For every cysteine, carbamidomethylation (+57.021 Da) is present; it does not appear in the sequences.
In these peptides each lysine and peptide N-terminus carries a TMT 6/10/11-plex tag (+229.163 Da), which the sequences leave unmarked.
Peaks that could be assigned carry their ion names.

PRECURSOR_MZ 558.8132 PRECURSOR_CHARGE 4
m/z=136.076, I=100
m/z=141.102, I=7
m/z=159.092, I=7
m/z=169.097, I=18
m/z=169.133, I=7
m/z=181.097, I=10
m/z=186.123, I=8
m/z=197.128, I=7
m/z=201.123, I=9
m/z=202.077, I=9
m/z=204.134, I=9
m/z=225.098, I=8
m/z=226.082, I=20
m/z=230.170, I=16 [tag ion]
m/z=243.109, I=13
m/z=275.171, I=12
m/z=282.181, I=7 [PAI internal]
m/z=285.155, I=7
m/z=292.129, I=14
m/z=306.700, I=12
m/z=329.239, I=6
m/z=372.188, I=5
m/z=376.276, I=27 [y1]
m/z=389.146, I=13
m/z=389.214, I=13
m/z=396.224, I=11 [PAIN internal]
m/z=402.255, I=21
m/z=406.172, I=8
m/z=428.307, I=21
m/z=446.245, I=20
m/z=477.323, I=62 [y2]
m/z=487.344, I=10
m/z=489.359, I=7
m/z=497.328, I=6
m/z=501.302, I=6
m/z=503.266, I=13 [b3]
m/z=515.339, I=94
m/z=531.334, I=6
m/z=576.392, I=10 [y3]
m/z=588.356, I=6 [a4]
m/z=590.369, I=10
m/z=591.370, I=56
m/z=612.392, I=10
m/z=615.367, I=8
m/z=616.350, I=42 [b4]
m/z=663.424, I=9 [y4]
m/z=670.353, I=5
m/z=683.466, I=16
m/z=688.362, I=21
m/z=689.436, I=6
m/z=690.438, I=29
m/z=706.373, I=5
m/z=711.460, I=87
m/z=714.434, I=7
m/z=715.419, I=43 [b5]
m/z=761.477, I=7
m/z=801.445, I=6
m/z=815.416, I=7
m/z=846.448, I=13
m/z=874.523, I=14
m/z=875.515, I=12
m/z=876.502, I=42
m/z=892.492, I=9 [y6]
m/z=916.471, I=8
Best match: N(deam)GTLVMPAINVNDSVTK
Confidence: fairly high
Other candidates: n/a
Modifications: deamidation on N1
Chemical formula: C91[13C]8H168N22[15N]2O31S
Calculated mass: 2231.2237 Da
Mass error: -0.0 ppm
Cleavages seen: 8 of 16
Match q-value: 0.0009
Neutral mass: 2231.224 Da

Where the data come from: The analysed material came from Chryseobacterium sp. P567. Proteolysis: trypsin. Fragmentation by HCD; spectra measured on Orbitrap Exploris 480.